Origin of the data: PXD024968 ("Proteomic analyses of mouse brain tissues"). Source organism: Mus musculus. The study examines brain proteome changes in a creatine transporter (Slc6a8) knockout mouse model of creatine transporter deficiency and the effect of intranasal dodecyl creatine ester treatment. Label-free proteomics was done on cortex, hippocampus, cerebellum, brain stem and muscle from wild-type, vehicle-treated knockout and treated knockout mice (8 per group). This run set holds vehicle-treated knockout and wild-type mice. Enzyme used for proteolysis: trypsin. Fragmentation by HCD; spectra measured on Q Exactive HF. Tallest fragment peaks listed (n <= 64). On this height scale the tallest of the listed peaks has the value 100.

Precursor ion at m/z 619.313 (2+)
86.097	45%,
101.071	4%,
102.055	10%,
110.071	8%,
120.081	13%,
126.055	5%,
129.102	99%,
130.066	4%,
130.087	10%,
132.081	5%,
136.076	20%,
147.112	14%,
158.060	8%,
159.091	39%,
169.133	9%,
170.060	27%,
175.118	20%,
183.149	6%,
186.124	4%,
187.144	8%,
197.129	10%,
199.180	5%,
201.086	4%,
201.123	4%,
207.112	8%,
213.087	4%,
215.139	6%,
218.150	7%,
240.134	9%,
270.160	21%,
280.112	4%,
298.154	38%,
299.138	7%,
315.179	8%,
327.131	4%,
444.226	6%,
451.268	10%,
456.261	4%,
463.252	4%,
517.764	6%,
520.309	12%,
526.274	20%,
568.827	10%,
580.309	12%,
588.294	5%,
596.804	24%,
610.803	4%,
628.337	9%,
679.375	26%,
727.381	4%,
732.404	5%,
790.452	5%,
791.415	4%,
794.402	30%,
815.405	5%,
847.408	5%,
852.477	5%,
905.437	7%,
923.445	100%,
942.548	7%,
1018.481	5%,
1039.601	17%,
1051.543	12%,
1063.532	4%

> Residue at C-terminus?
Arginine, written R.

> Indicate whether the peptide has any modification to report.
None to report.

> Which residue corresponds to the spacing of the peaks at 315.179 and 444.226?
Gap 129.047: glutamate (E), residue mass 129.043.

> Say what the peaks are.
y1: 175.118
y3: 451.268
y4: 580.309
y5: 679.375
y6: 794.402
y7: 923.445
y8: 1051.543
y8^2: 526.274
b2: 315.179
b3: 444.226
y7-H2O: 905.437
y8-NH3^2: 517.764
b2-NH3: 298.154
parent-NH3^2: 610.803
immonium L/I: 86.097
immonium E: 102.055
immonium Y: 136.076
immonium W: 159.091

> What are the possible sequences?
  WKEDVELYR	0.99

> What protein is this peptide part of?
Apolipoprotein A-I (Apoa1, Q00623), residues 131 to 139.

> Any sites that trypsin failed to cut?
The enzyme failed to cut after K2, giving a count of 1.